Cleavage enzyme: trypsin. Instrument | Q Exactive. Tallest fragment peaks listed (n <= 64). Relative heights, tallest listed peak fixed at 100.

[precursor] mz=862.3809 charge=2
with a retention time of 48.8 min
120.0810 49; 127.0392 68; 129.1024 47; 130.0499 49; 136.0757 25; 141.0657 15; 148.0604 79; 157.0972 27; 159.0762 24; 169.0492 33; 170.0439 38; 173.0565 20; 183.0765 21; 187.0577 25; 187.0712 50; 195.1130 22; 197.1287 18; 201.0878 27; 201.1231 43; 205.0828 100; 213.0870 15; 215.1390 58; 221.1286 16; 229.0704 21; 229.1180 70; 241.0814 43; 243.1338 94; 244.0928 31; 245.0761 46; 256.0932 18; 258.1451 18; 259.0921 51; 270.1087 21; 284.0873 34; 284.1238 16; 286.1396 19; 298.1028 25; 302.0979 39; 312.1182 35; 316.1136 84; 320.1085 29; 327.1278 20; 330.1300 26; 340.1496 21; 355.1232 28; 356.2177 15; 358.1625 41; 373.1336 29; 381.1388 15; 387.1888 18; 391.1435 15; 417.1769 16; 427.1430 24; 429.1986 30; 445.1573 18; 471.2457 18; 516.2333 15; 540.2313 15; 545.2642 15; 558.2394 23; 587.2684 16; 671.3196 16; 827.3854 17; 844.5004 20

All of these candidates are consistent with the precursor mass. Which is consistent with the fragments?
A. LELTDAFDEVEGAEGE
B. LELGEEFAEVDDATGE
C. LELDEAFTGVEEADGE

LELDEAFTGVEEADGE, labeled C. b and y ion matches: 4 for A, 5 for B and 8 for C.

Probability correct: 0.99
Marked peaks:
120.08,imm. F
130.05,y1-H2O
148.06,y1
187.07,y2-H2O
205.08,y2
215.14,a2
243.13,b2
244.09,internal ADG
258.15,internal TGV
286.14,internal GVE
298.10,internal DEA-H2O
302.10,y3-H2O
312.12,internal EEA-H2O
316.11,internal DEA
320.11,y3
330.13,internal EEA
340.15,internal ELD-H2O
356.22,b3
358.16,internal ELD
373.13,y4-H2O
387.19,internal TGVE
391.14,y4
429.20,internal LDEA
445.16,internal EEAD
471.25,b4
671.32,b6